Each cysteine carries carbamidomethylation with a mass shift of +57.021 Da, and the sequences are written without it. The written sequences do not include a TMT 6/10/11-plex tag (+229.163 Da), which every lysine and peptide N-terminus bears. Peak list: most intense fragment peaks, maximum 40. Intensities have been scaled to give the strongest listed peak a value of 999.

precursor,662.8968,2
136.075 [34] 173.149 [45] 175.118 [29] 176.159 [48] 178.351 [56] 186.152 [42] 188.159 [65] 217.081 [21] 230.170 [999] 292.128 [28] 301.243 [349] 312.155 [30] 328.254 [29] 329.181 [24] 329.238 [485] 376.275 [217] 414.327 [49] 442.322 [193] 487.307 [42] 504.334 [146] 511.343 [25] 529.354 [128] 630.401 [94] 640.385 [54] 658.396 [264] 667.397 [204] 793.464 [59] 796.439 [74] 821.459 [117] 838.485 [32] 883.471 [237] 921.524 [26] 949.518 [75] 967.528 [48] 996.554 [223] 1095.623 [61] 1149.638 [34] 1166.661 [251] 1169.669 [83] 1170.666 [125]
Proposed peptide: VISEYQK - 0.99
Mods: only the fixed ones; Formula: C55[13C]8H103N11[15N]2O17; Error: -1.0 ppm; Intensity explained: 81%; Backbone bonds with an ion: 6 of 6; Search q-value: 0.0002; Observed mass: 1323.779 Da; Residues the ladder does not order: none
Peaks accounted for: 230.170 [whole tag] | 329.238 [b1] | 301.243 [a1] | 658.396 [b4] | 883.471 [y5] | 996.554 [y6] | 376.275 [y1] | 667.397 [y3] | 442.322 [b2] | 504.334 [y2] | 529.354 [b3] | 821.459 [b5] | 630.401 [a4] | 949.518 [b6] | 796.439 [y4] | 793.464 [a5] | 640.385 [b4-H2O] | 414.327 [a2] | 487.307 [y2-NH3] | 136.075 [Imm-Y] | 292.128 [internal-YQ] | 921.524 [a6] | 511.343 [b3-H2O] | 217.081 [internal-SE]

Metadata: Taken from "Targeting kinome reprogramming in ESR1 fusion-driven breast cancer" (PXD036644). Species listed for the study: Homo sapiens and Mus musculus. Conditions of this sample: material: patient-derived xenograft tumor; clinical group: ER-positive breast cancer; fraction: 05. The proteins underwent trypsin digestion. The measurements used LTQ Orbitrap as the mass spectrometer and HCD for fragmentation.